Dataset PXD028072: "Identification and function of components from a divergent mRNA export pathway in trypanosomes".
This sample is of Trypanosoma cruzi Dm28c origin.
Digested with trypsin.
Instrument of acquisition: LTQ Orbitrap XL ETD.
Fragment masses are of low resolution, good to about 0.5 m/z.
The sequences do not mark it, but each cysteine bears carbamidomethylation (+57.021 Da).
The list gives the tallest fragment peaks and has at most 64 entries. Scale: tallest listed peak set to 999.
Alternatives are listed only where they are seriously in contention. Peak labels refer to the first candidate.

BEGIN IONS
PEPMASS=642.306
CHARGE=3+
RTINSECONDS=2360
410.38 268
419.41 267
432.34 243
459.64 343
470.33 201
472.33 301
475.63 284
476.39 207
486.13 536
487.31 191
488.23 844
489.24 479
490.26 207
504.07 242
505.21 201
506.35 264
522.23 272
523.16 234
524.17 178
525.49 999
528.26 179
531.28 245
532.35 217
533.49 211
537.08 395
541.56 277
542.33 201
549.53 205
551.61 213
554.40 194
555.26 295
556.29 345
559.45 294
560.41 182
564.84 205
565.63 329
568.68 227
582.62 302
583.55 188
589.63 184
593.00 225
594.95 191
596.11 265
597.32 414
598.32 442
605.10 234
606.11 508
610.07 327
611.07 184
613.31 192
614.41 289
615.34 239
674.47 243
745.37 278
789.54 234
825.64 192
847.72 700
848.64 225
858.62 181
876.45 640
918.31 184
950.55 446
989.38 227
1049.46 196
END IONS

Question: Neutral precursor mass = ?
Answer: The value is 1923.896 Da, the product of (m/z − 1.00728) and 3.

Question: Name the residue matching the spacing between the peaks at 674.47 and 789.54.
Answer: For a gap of 115.07, the match is aspartate (D), with residue mass 115.03.

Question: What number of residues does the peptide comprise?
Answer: The peptide is 18 residues long.

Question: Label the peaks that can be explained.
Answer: y4 at 472.33, y5 at 559.45, y6 at 674.47, y7 at 789.54, y8 at 876.45, y9^2 at 488.23, b8^2 at 419.41, b9 at 950.55, b10 at 1049.46, b10^2 at 525.49, b16^2 at 825.64

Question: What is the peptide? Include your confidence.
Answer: SASHEMPPLVSDDSPVTR - 99%

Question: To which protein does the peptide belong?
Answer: BAR domain-containing protein (C3747_21g141, A0A2V2X8S6), residues 251 to 268 (other genes whose proteins hold it: 2).

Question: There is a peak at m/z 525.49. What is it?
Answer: The ion observed at m/z 525.49 is b10^2. It represents the first 10 residues (SASHEMPPLV), charge 2+.